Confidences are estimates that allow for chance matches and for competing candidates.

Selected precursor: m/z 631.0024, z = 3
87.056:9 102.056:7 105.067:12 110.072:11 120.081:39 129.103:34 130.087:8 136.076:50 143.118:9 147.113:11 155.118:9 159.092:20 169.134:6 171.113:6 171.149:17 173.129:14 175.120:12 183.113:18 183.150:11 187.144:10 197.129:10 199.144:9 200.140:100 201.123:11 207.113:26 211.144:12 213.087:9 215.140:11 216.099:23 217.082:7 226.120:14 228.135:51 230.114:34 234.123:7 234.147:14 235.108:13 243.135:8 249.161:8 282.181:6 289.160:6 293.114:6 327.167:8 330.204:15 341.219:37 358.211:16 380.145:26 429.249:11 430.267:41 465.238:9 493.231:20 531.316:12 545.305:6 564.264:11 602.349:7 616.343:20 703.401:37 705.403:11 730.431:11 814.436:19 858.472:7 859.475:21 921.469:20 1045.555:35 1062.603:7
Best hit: AYNPQTGIETLTATPVSK
Reliability: strong, 90%
Runners-up: n/a
PTMs: none
Formula: C83H135N21O29
Calculated mass: 1889.9735 Da
Precursor mass error: +6.3 ppm
Explained intensity: 24%
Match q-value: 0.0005
From protein: RNA helicase (SMACR_06726, A0A8S8ZT59)
Position in protein: 343-360
Organism: Sordaria macrospora
Neutral mass: 1889.985 Da
Ions assigned: 136.08 is immonium Y, 430.27 is y4+, 703.40 is y7+, 129.10 is y1-H2O+, 207.11 is a2+, 234.15 is y2+, 235.11 is b2+, 531.32 is y5+, 147.11 is y1+, 87.06 is immonium N, 130.09 is y1-NH3+, 602.35 is y6+, 102.06 is immonium E

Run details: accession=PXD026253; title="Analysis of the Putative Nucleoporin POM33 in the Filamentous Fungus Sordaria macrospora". The sample derives from Sordaria macrospora. Sample conditions: material: mycelium; medium: biomalt maize medium (BMM), liquid; time: 3 days growth; extract: anti-TagRFP-T pulldown, in-gel tryptic digest. Proteolytic enzyme: trypsin. Spectra from Q Exactive HF. Where isotope peaks gave a fragment's charge, it was converted to its singly charged m/z.